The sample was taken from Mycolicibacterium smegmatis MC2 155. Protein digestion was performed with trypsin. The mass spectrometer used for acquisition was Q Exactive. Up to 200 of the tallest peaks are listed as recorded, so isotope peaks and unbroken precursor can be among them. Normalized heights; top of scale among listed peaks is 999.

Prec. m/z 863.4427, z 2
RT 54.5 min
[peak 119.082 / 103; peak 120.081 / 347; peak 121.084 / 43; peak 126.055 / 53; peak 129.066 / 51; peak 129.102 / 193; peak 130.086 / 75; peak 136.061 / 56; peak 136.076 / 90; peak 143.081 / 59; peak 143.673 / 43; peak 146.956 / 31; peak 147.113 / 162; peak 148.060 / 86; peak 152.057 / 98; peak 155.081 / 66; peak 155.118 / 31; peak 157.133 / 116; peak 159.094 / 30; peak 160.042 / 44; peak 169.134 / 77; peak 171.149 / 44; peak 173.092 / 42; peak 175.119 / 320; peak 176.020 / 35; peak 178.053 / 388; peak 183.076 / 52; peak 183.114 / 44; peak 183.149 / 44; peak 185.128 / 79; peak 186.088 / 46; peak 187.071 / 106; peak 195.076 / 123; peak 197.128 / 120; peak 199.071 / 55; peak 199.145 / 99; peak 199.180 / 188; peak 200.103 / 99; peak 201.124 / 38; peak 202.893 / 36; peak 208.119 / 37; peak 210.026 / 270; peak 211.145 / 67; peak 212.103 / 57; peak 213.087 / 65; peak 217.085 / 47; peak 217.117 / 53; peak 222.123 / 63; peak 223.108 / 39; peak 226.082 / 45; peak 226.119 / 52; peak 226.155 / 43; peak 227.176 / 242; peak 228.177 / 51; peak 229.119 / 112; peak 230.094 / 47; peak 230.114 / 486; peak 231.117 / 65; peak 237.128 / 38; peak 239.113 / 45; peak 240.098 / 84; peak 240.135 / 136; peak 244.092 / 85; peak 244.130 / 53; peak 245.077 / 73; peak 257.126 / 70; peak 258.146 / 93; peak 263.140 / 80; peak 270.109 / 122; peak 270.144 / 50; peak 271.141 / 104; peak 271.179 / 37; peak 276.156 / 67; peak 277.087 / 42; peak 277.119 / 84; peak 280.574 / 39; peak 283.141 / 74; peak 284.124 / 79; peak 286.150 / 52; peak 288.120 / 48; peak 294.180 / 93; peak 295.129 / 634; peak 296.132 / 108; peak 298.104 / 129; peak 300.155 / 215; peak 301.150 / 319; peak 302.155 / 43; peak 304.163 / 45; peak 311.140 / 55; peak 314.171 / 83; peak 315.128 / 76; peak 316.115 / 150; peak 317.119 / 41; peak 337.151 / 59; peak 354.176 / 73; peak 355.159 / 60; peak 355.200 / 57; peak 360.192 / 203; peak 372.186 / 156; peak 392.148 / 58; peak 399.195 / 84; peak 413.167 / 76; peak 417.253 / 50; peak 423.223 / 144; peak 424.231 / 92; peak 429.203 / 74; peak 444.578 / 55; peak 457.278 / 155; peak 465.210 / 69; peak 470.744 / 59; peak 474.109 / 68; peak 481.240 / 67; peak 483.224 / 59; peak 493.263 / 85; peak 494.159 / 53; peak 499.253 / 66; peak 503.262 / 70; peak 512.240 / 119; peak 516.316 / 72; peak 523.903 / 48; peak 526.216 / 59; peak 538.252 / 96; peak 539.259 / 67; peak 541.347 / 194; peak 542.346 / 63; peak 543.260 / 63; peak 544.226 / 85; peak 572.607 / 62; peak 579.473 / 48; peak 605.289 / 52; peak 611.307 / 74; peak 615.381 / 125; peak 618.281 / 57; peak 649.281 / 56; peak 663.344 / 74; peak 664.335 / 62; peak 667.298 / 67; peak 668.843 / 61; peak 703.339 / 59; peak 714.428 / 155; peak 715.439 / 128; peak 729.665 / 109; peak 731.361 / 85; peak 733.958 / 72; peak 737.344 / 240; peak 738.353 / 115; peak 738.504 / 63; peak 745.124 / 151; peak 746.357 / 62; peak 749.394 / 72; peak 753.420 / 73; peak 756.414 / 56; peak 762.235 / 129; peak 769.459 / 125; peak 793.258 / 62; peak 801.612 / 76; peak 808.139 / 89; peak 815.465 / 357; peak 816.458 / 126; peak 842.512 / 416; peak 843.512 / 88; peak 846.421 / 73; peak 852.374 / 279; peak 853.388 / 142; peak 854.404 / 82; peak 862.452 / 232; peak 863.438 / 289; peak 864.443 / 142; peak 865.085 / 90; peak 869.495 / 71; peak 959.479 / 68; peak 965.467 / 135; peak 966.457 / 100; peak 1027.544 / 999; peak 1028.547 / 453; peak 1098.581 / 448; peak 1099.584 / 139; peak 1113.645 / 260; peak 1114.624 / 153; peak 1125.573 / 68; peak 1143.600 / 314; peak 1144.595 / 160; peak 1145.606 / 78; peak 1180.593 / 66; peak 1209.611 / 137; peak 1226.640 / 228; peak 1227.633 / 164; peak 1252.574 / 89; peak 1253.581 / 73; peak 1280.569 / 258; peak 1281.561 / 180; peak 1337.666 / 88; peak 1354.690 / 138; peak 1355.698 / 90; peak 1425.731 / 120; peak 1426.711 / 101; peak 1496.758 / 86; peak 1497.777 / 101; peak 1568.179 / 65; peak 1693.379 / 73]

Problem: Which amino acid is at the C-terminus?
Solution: R = arginine.

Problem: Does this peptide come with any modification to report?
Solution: None to report.

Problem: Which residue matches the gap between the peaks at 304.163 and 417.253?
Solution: Gap of 113.090 observed, consistent with residue mass 113.084 for leucine or isoleucine (L/I).

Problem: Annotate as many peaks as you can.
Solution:
175.119  y1+ +R
304.163  y2+ +E
417.253  y3+ +I
516.316  y4+ +V
615.381  y5+ +V
815.465  y7+ +AE
1027.544  y9+ +PD
1098.581  y10+ +A
1226.640  y11+ +Q
1354.690  y12+ +Q
1425.731  y13+ +A
1496.758  y14+ +A
230.114  b2+ +TQ
301.150  b3+ +A
372.186  b4+ +A
286.150  y2-H2O+
1209.611  y11-NH3+
1337.666  y12-NH3+
668.843  y12-H2O++
212.103  b2-H2O+
213.087  b2-NH3+
283.141  b3-H2O+
284.124  b3-NH3+
354.176  b4-H2O+
355.159  b4-NH3+
483.224  b5-NH3+
863.438  parent++
271.141  internal QAA
298.104  internal DAE-H2O
300.155  internal AEV
316.115  internal DAE
413.167  internal PDAE
611.307  internal PDAEVV
231.117  b2+ M+1
302.155  b3+ M+1
317.119  internal DAE M+1
1028.547  y9+ M+1
1099.584  y10+ M+1
1227.633  y11+ M+1
1355.698  y12+ M+1

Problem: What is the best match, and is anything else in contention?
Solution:
1) TQAAQQAPDAEVVIER: 99%

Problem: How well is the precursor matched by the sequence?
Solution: The m/z should be 863.4419 in theory, so the error is +0.9 ppm.

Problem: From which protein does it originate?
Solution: Cytoplasmic peptidase PepQ (pepQ, I7FL25), residues 62 to 77.